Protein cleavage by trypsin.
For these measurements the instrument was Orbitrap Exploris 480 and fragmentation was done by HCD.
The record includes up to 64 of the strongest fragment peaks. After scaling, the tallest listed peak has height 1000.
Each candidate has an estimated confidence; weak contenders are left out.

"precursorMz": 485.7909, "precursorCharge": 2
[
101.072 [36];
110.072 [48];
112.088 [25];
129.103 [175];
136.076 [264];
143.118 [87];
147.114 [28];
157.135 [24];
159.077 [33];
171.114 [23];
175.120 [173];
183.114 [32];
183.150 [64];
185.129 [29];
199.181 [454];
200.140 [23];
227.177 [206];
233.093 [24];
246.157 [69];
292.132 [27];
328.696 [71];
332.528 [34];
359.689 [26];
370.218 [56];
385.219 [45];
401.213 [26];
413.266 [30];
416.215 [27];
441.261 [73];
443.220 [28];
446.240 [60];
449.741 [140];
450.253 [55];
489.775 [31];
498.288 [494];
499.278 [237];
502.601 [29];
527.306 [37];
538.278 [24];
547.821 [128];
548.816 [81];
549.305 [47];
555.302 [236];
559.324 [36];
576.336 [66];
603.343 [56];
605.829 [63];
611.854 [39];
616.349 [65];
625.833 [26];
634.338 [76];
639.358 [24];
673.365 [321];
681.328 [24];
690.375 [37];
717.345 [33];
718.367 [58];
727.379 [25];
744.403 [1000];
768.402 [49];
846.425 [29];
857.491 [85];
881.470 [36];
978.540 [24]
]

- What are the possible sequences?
  LLAGGLAEAR
Certainty: 0.99

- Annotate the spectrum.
    175.12 y1 +R
  246.16 y2 +A
  446.24 y4 +AE
  559.32 y5 +L
  616.35 y6 +G
  673.37 y7 +G
  744.40 y8 +A
  857.49 y9 +L
  227.18 b2 +LL
  727.38 y8-17
  199.18 a2
  143.12 internal-GL-28
  157.14 internal-LA-28
  171.11 internal-GL
  185.13 internal-LA
  112.09 immonium R-17
Probable second peptide in the scan: RVGGANYQVPIEVRPER, charge 4, m/z 485.77; its peaks: b5 441.26, b6 555.30, b7 718.37, b8 846.43